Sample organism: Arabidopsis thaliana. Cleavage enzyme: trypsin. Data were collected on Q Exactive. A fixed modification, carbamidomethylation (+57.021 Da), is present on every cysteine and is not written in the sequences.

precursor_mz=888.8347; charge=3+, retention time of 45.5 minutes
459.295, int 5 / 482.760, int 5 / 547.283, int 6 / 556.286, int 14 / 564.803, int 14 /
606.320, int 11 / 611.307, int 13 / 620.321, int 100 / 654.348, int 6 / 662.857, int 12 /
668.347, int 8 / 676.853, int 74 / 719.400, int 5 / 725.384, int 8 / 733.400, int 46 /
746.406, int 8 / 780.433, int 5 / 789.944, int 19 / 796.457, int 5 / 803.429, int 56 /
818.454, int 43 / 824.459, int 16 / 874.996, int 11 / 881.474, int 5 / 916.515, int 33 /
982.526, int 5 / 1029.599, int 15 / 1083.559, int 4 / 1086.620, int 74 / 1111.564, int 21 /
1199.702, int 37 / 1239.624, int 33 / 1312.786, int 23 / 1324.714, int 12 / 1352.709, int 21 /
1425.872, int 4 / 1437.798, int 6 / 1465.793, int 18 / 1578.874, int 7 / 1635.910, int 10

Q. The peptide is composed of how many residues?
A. Length: 26 residues.

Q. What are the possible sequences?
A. RLGHNFVGTEQILLGLIGEGTGIAAK, 99%

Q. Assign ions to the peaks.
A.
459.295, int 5 y5 / 482.760, int 5 b9-18^2 / 547.283, int 6 b10-18^2 / 556.286, int 14 b10^2 / 564.803, int 14 unassigned /
606.320, int 11 unassigned / 611.307, int 13 b11-18^2 / 620.321, int 100 b11^2 / 654.348, int 6 unassigned / 662.857, int 12 unassigned /
668.347, int 8 b12-17^2 / 676.853, int 74 b12^2 / 719.400, int 5 unassigned / 725.384, int 8 b6 / 733.400, int 46 b13^2 /
746.406, int 8 y8 / 780.433, int 5 unassigned / 789.944, int 19 b14^2 / 796.457, int 5 a7 / 803.429, int 56 y9 /
818.454, int 43 b15^2 / 824.459, int 16 b7 / 874.996, int 11 b16^2 / 881.474, int 5 b8 / 916.515, int 33 y10 /
982.526, int 5 b9 / 1029.599, int 15 y11 / 1083.559, int 4 unassigned / 1086.620, int 74 y12 / 1111.564, int 21 b10 /
1199.702, int 37 y13 / 1239.624, int 33 b11 / 1312.786, int 23 y14 / 1324.714, int 12 a12 / 1352.709, int 21 b12 /
1425.872, int 4 y15 / 1437.798, int 6 a13 / 1465.793, int 18 b13 / 1578.874, int 7 b14 / 1635.910, int 10 b15

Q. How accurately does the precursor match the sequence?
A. Theoretical m/z 888.8326; mass error +2.4 ppm.

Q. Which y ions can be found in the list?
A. y5, y8, y9, y10, y11, y12, y13, y14 and y15.

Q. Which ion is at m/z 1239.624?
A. The m/z 1239.624 peak is b11, meaning the first 11 residues (RLGHNFVGTEQ), charge 1+.

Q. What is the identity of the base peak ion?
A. m/z 620.321 corresponds to b11^2, i.e. the first 11 residues (RLGHNFVGTEQ), charge 2+.